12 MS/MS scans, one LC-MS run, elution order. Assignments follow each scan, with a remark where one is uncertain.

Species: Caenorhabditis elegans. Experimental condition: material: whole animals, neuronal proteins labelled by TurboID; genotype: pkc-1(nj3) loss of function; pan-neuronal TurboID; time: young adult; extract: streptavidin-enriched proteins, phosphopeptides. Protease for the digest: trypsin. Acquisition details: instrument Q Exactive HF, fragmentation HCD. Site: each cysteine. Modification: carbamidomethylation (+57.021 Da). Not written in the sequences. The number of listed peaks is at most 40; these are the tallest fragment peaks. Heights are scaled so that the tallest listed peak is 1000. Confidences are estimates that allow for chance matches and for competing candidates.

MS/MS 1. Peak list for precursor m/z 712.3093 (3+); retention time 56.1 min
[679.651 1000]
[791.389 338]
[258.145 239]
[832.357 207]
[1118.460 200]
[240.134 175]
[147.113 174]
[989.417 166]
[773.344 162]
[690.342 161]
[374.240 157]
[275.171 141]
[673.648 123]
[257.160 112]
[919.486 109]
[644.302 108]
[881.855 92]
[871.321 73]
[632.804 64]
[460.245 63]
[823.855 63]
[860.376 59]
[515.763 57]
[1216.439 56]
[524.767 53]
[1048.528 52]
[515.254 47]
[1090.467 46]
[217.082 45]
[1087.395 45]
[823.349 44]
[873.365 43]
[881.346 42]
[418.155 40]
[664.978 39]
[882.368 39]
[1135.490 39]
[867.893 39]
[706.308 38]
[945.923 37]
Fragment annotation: p-98^3 (679.65) | y7 (791.39) | y2-17 (258.15) | b15-98^2 (832.36) | b10-98 (1118.46) | y1 (147.11) | b9-98 (989.42) | b7-98 (773.34) | y6 (690.34) | y3 (374.24) | y2 (275.17) | y2-18 (257.16) | y8 (919.49) | b6-98 (644.30) | b7 (871.32) | y11^2 (632.80) | y8^2 (460.25) | b8-98 (860.38) | y9-18^2 (515.76) | b10 (1216.44) | y9^2 (524.77) | y9 (1048.53) | b5-98 (515.25) | ES internal (217.08) | b9 (1087.40) | b15^2 (881.35) | TSND internal (418.16) | p-18^3 (706.31) | b17-98^2 (945.92)
Top hit: SRTS(ph)TEESEEKTSNDVQK (prob. 0.30); else SRTST(ph)EESEEKTSNDVQK (prob. 0.25); else S(ph)RTSTEESEEKTSNDVQK (prob. 0.25); else SRT(ph)STEESEEKTSNDVQK (prob. 0.15)
Too few site-determining ions to place the modification firmly.

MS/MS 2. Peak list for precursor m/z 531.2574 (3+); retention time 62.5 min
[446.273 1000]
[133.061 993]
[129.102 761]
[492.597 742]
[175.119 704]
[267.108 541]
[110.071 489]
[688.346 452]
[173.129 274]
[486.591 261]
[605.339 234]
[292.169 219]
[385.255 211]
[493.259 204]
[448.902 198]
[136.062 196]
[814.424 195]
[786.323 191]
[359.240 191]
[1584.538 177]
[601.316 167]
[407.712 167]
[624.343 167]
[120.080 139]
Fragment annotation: y4 (446.27) | y1 (175.12) | imm. H (110.07) | y12^2 (605.34) | y5^2 (292.17) | y8 (814.42) | y3 (359.24) | y8^2 (407.71)
Top hit: GGTS(ph)PGKLSGSHSAIR (prob. 0.80); else GGT(ph)SPGKLSGSHSAIR (prob. 0.10)
Too few site-determining ions to place the modification firmly.

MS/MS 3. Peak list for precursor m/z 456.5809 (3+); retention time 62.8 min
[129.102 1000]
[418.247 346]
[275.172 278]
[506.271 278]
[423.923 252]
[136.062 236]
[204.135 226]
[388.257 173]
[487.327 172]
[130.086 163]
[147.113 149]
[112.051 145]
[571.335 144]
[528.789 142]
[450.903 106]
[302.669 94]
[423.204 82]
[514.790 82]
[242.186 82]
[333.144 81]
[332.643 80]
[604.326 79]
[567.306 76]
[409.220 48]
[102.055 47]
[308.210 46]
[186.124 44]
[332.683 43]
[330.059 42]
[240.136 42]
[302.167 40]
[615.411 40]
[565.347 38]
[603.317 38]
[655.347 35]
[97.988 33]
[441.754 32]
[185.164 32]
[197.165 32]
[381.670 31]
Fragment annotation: y1-18 (129.10) | y3 (275.17) | p-98^3 (423.92) | y2 (204.14) | y4 (388.26) | y5 (487.33) | y1-17 (130.09) | y1 (147.11) | y11-98^2 (571.34) | p-17^3 (450.90) | y10-98^2 (514.79) | b2 (242.19) | imm. E (102.06) | y6^2 (308.21) | y2-18 (186.12) | y6 (615.41) | b6-98 (655.35) | b8-98^2 (441.75)
Top hit: KIS(ph)QSEKVIAGK (prob. 0.65); else KISQS(ph)EKVIAGK (prob. 0.35)
Too few site-determining ions to place the modification firmly.

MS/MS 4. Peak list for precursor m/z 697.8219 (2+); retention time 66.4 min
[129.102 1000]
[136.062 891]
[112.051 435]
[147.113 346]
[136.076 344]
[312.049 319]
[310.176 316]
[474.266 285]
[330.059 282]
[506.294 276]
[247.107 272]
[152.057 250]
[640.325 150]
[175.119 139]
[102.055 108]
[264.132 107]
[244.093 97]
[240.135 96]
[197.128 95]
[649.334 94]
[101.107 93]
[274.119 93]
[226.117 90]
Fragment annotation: y1-18 (129.10) | y1 (147.11) | imm. Y (136.08) | y2 (310.18) | y4 (506.29) | a1 (101.11) | b2-17 (226.12)
Top hit: KNNTYTS(ph)PVYK (prob. 0.60); else KNNTY(ph)TSPVYK (prob. 0.10); else KNNT(ph)YTSPVYK (prob. 0.10); else KNNTYT(ph)SPVYK (prob. 0.10)
Too few site-determining ions to place the modification firmly.

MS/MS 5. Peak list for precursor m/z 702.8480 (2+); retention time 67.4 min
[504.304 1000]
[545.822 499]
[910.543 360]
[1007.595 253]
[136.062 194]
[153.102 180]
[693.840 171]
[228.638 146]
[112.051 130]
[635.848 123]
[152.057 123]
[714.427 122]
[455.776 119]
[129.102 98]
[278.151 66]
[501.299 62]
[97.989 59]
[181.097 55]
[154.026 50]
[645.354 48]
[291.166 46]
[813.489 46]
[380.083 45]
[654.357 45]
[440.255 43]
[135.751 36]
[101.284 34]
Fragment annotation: y10^2 (504.30) | y11-98^2 (545.82) | y9 (910.54) | y10 (1007.60) | p-18^2 (693.84) | y7 (714.43) | y9^2 (455.78) | y1-18 (129.10) | y5 (501.30) | y3 (291.17) | y8 (813.49) | b3-18 (380.08)
Top hit: EST(ph)PPVGRPLGSK (prob. 0.95)
PTMs: phosphorylation on T3
Order not fixed by the main ion series: E1-T3, G7-R8, P9-L10, G11-K13

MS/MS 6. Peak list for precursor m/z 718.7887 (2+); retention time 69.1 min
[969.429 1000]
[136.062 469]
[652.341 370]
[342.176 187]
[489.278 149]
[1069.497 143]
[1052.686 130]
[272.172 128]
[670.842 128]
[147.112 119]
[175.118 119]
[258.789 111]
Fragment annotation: y8 (969.43) | y5 (652.34) | y4 (489.28) | y1 (175.12)
Top hit: S(ph)NSVSDDYSVQR (prob. 0.50); else SNS(ph)VSDDYSVQR (prob. 0.35)
Too few site-determining ions to place the modification firmly.

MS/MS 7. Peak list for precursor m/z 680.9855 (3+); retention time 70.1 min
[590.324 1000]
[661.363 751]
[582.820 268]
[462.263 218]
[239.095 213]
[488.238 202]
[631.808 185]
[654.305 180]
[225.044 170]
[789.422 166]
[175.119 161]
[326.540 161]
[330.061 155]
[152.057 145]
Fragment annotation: y6 (590.32) | y7 (661.36) | y4 (462.26) | y13^2 (654.31) | y8 (789.42) | y1 (175.12)
Top hit: IKS(ph)PVESPCSSQAGASSLR (prob. 0.50); else IKSPVES(ph)PCSSQAGASSLR (prob. 0.30); else IKSPVESPCS(ph)SQAGASSLR (prob. 0.05)
Too few site-determining ions to place the modification firmly.

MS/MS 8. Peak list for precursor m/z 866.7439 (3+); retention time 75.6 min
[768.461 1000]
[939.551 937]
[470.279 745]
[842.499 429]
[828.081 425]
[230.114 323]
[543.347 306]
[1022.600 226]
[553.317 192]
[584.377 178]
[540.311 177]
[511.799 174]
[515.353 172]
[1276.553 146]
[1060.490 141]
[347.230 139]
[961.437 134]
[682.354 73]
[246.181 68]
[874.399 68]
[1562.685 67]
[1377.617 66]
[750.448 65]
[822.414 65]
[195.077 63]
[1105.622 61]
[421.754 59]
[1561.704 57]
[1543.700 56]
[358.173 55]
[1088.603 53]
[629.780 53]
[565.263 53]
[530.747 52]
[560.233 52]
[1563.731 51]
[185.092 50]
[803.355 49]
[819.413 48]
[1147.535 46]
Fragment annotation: y9 (939.55) | y9^2 (470.28) | y8 (842.50) | b2 (230.11) | y5 (543.35) | y10-98 (1022.60) | y10-98^2 (511.80) | b12 (1276.55) | b10 (1060.49) | y3 (347.23) | b9 (961.44) | y2 (246.18) | b8 (874.40) | b13 (1377.62) | y8^2 (421.75) | b15-98 (1561.70) | b3 (358.17) | b12-18^2 (629.78) | b11-18^2 (565.26) | b10^2 (530.75) | b5 (560.23) | b7 (803.36) | y15^2 (819.41) | b11 (1147.54)
Top hit: TQQSDKDASVSETTT(ph)PPTTPVTVK (prob. 0.95)
PTMs: phosphorylation on T15
Order not fixed by the main ion series: T1-Q2, S4-D5, K6-D7, T14-T15, P17-T19, P20-V21, V23-K24

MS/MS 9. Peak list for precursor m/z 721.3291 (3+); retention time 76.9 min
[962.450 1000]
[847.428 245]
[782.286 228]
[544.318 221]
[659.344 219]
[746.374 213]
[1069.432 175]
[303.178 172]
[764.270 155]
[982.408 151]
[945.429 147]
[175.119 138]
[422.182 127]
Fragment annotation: y8 (962.45) | y7 (847.43) | b7-18 (782.29) | y4 (544.32) | y5 (659.34) | y6 (746.37) | b10-18 (1069.43) | y2 (303.18) | b9-18 (982.41) | y8-17 (945.43) | y1 (175.12)
Top hit: RTNSS(ph)SSISSIDTSDQIQR (prob. 0.20); else RTNS(ph)SSSISSIDTSDQIQR (prob. 0.20); else RTNSSS(ph)SISSIDTSDQIQR (prob. 0.15); else RTNSSSS(ph)ISSIDTSDQIQR (prob. 0.15)
Too few site-determining ions to place the modification firmly.

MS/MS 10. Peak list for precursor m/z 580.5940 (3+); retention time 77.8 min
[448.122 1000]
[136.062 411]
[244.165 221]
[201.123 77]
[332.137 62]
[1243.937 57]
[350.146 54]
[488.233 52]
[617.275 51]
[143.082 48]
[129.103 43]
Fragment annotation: y2 (244.17) | y4 (488.23) | y5 (617.28) | y1-18 (129.10)
Top hit: KIS(ph)VEEEEVEDEPK (prob. 0.60)

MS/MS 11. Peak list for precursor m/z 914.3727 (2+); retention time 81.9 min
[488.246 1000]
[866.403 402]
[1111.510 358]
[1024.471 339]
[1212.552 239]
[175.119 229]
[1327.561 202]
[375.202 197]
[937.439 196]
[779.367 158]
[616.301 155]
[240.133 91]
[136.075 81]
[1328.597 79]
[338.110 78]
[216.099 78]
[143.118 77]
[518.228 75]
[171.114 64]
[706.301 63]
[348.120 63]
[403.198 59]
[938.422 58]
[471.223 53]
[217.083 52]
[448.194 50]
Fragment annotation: y4 (488.25) | y7 (866.40) | y10 (1111.51) | y9 (1024.47) | y11 (1212.55) | y1 (175.12) | y12 (1327.56) | y8 (937.44) | y6 (779.37) | y5 (616.30) | b3-98 (240.13) | imm. Y (136.08) | b3 (338.11) | a2 (143.12) | b5-98 (518.23) | b2 (171.11) | b7-98 (706.30) | b4-98 (403.20) | y4-17 (471.22) | DT internal (217.08)
Top hit: GLS(ph)YDTSSASYQPTDR (prob. 0.99)
PTMs: phosphorylation on S3
Order not fixed by the main ion series: G1-L2, P13-D15

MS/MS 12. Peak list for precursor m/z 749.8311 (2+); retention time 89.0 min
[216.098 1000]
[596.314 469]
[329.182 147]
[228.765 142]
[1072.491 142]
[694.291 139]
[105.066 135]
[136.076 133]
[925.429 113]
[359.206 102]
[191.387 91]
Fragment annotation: b2 (216.10) | y6-98 (596.31) | b3 (329.18) | y10-98 (1072.49) | y6 (694.29) | y9-98 (925.43) | y3 (359.21)
Top hit: SQIFDDVPAS(ph)PSR (prob. 0.90)
PTMs: phosphorylation on S10
Order not fixed by the main ion series: S1-Q2, F4-V7, P8-S10, P11-R13